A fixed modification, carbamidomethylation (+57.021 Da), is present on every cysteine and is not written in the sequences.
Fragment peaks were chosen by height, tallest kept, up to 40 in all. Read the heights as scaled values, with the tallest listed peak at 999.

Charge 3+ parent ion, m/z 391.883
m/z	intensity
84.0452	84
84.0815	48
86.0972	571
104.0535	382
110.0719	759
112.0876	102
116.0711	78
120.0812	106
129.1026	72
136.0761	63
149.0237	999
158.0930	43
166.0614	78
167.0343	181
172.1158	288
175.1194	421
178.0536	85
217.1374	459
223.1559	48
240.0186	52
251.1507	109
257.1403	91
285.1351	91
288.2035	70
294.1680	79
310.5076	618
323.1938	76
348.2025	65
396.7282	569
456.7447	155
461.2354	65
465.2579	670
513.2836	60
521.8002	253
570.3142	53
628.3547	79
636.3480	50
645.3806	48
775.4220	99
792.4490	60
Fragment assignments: y1+ (175.1194); y5+ (645.3806); y5++ (323.1938); y6+ (792.4490); y6++ (396.7282); y7++ (465.2579); y7+++ (310.5076); y8++ (521.8002); y8+++ (348.2025); y1-NH3+ (158.0930); y5-NH3+ (628.3547); y6-NH3+ (775.4220); y7-NH3++ (456.7447); y8-NH3++ (513.2836); a2+ (217.1374); internal LH-CO (223.1559); internal LH (251.1507); internal HF-CO (257.1403); internal HF (285.1351); Imm-L/I (86.0972); Imm-M (104.0535); Imm-H (110.0719); Imm-R-NH3 (112.0876); Imm-F (120.0812)
What it could be:
  MLHFNSLRR (confidence 0.99)
Explained intensity: 72% | Protein match: Fused response regulator of ato opeon, in two-component system with AtoS: response regulator sigma54 interaction protein (atoC, A0A0S4KXD7) | Taxon: Candidatus Nitrospira | Observed mass: 1172.627 Da | Residues the ladder does not order: N5-R8

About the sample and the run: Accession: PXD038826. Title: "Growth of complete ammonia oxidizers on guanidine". The sample was taken from Candidatus Nitrospira inopinata. Digestion enzyme: trypsin. Tandem mass spectra were obtained on Q Exactive HF by means of HCD fragmentation.